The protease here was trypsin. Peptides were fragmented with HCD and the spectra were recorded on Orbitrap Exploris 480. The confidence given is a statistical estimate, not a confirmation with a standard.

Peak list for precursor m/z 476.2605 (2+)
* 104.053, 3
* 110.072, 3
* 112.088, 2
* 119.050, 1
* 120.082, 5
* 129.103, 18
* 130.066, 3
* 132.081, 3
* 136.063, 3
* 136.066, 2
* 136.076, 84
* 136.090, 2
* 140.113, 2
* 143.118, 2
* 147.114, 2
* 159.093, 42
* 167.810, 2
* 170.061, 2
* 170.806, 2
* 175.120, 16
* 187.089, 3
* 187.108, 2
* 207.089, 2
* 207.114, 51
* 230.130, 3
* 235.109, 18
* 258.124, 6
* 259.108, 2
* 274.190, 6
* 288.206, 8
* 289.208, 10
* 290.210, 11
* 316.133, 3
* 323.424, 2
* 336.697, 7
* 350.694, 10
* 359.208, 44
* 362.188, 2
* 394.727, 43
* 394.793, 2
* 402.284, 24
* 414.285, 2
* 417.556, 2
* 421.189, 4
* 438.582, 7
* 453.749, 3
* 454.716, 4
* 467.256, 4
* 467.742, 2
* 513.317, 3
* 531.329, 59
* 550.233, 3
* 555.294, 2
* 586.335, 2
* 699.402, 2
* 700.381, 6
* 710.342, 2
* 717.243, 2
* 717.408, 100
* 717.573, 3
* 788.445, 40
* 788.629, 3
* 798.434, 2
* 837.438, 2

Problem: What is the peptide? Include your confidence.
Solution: YAWEKVR, 99%

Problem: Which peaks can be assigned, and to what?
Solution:
175.120,y1+
274.190,y2+
402.284,y3+
531.329,y4+
717.408,y5+
359.208,y5++
788.445,y6+
394.727,y6++
235.109,b2+
421.189,b3+
550.233,b4+
513.317,y4-H2O+
699.402,y5-H2O+
700.381,y5-NH3+
350.694,y5-NH3++
207.114,a2+
467.256,p-H2O++
467.742,p-NH3++
230.130,int(AW-CO)
258.124,int(AW)
316.133,int(WE)
112.088,imm R-NH3
136.076,imm Y
159.093,imm W

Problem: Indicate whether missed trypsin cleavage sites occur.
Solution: Missed after K5; count 1.

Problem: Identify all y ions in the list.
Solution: y1, y2, y3, y4, y5 and y6.

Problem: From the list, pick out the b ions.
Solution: b2, b3 and b4.

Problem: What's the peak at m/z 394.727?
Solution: For m/z 394.727, the assignment is y6++: the last 6 residues (AWEKVR), charge 2+.